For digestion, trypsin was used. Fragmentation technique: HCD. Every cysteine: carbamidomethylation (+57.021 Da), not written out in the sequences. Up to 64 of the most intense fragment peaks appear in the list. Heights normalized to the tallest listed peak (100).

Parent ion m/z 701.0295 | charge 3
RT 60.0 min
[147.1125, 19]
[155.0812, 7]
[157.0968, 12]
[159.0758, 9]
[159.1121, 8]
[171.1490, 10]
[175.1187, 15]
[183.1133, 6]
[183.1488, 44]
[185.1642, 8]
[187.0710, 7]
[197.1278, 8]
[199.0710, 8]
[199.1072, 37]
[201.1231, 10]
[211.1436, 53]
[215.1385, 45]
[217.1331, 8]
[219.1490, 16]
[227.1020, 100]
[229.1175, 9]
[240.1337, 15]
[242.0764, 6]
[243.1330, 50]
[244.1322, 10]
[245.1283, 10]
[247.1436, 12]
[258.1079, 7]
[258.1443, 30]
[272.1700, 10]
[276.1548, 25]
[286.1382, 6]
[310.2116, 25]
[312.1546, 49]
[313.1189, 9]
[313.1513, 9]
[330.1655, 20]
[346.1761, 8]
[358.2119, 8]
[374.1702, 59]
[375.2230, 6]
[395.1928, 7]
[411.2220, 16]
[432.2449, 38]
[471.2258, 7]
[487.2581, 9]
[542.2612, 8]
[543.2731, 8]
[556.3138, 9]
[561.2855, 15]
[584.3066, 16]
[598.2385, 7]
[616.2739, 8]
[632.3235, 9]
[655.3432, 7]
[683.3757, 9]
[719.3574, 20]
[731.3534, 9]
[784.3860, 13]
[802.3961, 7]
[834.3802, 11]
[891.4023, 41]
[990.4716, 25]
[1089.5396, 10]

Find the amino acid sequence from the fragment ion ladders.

Neutral mass 2100.067 Da (precursor m/z 701.0295, 3+).

Reading the y ions from the C-terminus, with water plus a proton (19.018) as the start:
y1 147.1125: +128.0947 = K
y2 276.1548: +129.0423 = E
y3 375.2230: +99.0682 = V
y4 432.2449: +57.0219 = G
y5 561.2855: +129.0406 = E
y6 632.3235: +71.0380 = A
y7 719.3574: +87.0339 = S
y8 834.3802: +115.0228 = D
y9 891.4023: +57.0221 = G
y10 990.4716: +99.0693 = V
y11 1089.5396: +99.0680 = V
Beyond the last y ion, up to the whole peptide (MH+): 1011.53 = an unassigned stretch

Reading from the N-terminal end, the b series starts at a proton (1.007):
b2 243.1330: +242.1257 = a gap, perhaps E + L/I, or K + N
b3 330.1655: +87.0325 = S
b? 802.3961: +472.2306 = an unassigned stretch

Between the cleavages of b 802.3961 and y 1089.5396, by the precursor mass: 210.15 = a gap, perhaps L/I + P

That gives <242.1257>S<472.2306><210.15>VVGDSAEGVEK; these steps do not settle the rest.

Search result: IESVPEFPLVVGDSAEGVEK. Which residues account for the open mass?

242.1257 Da is IE, whose residues add up to 242.127.
472.2306 Da is VPEF, whose residues add up to 472.232.
210.15 Da is PL, whose residues add up to 210.137.
Its calculated mass is 2100.063 Da, and the precursor gives 2100.067.

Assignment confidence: 0.99
Assigned peaks: PE internal at 227.10, PEF internal at 374.17, PL internal at 211.14, b2+ at 243.13, b3-H2O+ at 312.15, a2+ at 215.14, PL-CO internal at 183.15, y9+ at 891.40, y4+ at 432.24, PE-CO internal at 199.11, y2-H2O+ at 258.14, y10+ at 990.47, PLV internal at 310.21, y2+ at 276.15, b3+ at 330.17, y7+ at 719.36, y1+ at 147.11, PEFPL internal at 584.31, b4-H2O+ at 411.22, y5+ at 561.29, b7-H2O+ at 784.39, VG internal at 157.10, y8+ at 834.38, FP internal at 245.13, VE-CO internal at 201.12, y11+ at 1089.54, SA internal at 159.08, VE internal at 229.12, PEFPLV internal at 683.38, y6+ at 632.32, VP internal at 197.13, FPL internal at 358.21, FP-CO internal at 217.13, y5-H2O+ at 543.27, PEFP internal at 471.23, AEG internal at 258.11, b7+ at 802.40, EG internal at 187.07, EGV internal at 286.14, y3+ at 375.22